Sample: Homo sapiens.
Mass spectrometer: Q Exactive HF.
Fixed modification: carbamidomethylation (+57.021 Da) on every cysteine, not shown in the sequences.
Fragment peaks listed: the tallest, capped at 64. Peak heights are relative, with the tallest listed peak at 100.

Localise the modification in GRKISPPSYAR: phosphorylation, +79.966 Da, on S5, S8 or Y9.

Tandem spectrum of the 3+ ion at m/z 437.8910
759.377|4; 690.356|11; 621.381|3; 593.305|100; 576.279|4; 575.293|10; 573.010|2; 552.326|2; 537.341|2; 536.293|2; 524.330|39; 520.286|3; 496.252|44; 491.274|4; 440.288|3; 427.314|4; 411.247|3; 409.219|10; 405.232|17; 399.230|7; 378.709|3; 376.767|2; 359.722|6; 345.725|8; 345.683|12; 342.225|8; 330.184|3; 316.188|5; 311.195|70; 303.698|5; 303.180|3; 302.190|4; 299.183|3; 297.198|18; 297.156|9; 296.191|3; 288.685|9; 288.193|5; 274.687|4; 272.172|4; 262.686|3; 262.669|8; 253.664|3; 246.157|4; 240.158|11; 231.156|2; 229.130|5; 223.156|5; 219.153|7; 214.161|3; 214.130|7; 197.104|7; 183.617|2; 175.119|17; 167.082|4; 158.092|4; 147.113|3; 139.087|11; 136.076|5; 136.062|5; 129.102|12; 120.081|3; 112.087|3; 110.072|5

S5, not S8, is consistent with y(6)++ at 345.683, y(4) at 496.252 and y(5) at 593.305. The modification must be on S5, not on Y9, to fit y(6)++ at 345.683, y(4) at 496.252 and y(5) at 593.305. Site assignment: S5 (GRKIS(+79.97)PPSYAR).

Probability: 99%
Fragment annotation: 593.305 y(5); 311.195 b(6)-H3PO4++; 496.252 y(4); 524.330 b(5)-H3PO4; 175.119 y(1); 405.232 precursor-H3PO4+++; 345.683 y(6)++; 690.356 y(6); 409.219 y(3); 575.293 y(5)-H2O; 297.156 y(5)++; 342.225 b(3); 262.669 b(5)-H3PO4++; 214.130 b(2); 219.153 b(4)-H2O++; 197.104 b(2)-NH3; 359.722 b(7)-H3PO4++; 136.076 imm. Y; 229.130 y(2)-NH3; 576.279 y(5)-NH3; 158.092 y(1)-NH3; 759.377 y(7)-H3PO4; 246.157 y(2); 112.087 imm. R-NH3; 621.381 b(6)-H3PO4; 520.286 b(10)-H3PO4++